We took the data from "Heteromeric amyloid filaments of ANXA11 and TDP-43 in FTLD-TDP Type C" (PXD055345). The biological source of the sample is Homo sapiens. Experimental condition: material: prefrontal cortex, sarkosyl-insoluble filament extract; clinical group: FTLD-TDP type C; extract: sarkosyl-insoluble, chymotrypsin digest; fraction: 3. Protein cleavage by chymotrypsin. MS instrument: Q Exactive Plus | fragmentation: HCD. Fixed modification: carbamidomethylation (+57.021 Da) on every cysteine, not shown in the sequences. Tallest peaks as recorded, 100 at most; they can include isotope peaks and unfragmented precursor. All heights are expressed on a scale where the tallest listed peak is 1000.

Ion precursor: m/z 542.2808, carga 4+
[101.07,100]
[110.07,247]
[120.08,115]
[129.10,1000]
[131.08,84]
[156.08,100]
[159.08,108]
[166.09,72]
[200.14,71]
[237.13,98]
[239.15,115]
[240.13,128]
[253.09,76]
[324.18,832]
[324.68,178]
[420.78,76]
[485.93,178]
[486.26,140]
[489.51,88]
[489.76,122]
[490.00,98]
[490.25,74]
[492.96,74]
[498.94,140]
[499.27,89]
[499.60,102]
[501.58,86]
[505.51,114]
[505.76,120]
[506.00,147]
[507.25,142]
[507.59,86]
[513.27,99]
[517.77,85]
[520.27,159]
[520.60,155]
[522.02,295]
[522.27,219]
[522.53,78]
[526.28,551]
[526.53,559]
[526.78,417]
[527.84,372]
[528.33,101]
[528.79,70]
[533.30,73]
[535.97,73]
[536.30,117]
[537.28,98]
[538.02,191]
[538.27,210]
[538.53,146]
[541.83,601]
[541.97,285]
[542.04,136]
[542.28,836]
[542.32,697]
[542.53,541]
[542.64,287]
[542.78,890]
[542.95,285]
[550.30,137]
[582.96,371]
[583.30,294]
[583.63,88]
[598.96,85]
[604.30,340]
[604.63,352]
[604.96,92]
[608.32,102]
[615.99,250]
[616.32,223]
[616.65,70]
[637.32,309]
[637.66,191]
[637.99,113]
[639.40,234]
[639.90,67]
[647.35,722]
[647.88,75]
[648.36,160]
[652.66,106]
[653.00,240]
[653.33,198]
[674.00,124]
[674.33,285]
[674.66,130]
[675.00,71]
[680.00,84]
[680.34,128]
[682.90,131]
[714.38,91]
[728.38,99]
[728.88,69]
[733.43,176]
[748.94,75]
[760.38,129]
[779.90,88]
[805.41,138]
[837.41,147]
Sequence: KQVHDTNM(ox)RAKGHPERVF (firm)
Mods: oxidation on M8; Calculated mass: 2165.0912 Da; Explained intensity: 47%; Bonds covered: 8 of 17; Protein's organism: Homo sapiens; Measured neutral mass: 2165.094 Da
Fragment matches: y1 at 166.09, y4 at 550.30, y5 at 647.35, y5++ at 324.18, y13++ at 779.90, y13+++ at 520.27, y14++ at 837.41, y15+++ at 604.30, y16+++ at 637.32, y17+++ at 680.00, b5 at 608.32, b13++ at 760.38, b13+++ at 507.25, b2-H2O at 239.15, b2-NH3 at 240.13, b2-H2O++ at 120.08, b7-H2O at 805.41, precursor-CH4SO++++ at 526.28, precursor-NH3++++ at 538.02, precursor++++ at 542.28, imm(Q) at 101.07, imm(H) at 110.07, y5++ isotope at 324.68, y13+++ isotope at 520.60, precursor-CH4SO++++ isotope at 526.53, precursor-CH4SO++++ 2nd isotope at 526.78, precursor-NH3++++ isotope at 538.27, precursor-NH3++++ 2nd isotope at 538.53, precursor++++ isotope at 542.53, precursor++++ 2nd isotope at 542.78, y15+++ isotope at 604.63, y15+++ 2nd isotope at 604.96, y16+++ isotope at 637.66, y5 isotope at 648.36, y17+++ isotope at 680.34